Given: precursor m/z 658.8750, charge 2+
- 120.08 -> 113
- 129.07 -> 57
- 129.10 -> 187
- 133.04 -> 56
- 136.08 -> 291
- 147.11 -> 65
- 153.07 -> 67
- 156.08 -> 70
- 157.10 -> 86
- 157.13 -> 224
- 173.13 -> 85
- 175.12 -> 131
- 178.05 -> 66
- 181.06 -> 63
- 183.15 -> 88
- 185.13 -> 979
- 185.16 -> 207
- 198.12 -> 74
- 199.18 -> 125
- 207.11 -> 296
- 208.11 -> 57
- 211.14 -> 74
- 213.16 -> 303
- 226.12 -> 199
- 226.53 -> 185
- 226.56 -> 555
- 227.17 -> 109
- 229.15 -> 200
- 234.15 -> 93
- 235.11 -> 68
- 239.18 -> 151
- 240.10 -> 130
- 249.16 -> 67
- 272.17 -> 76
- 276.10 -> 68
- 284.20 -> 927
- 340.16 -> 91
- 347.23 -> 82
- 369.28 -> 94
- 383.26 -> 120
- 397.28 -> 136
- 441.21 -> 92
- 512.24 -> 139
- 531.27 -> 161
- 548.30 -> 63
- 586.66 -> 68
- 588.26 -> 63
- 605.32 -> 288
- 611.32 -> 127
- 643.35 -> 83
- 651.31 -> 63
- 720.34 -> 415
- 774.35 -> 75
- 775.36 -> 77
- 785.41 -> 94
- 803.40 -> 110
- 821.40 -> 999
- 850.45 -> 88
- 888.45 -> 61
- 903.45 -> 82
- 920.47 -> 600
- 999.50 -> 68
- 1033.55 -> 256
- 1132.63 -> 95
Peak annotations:
y(1) +K 147.11
y(2) +S 234.15
y(3) +I 347.23
y(6) +GGS 548.30
y(7) +G 605.32
y(9) +TN(deam) 821.40
y(10) +V 920.47
y(11) +L 1033.55
y(12) +V 1132.63
b(2) +IA 185.13
b(3) +V 284.20
b(4) +L 397.28
y(1)-H2O 129.10
y(6)-NH3 531.27
y(9)-H2O 803.40
a(2) 157.13
a(4) 369.28
int VL-CO 185.16
int VL 213.16
int AVLV 383.26
Hits:
1) IAVLVTN(deam)GGGSISK, secure
Mods: deamidation on N7
Elemental formula: C57H101N15O20
Theoretical neutral mass: 1315.7347 Da
Precursor mass error: +0.5 ppm
Bonds covered: 9 of 13
Protein's organism: Fervidobacterium changbaicum

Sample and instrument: Taxonomy: Fervidobacterium changbaicum. Recorded for this sample: strain: CBS-1; genome: CP026721. The proteins had been digested by trypsin. MS instrument: Orbitrap Exploris 480.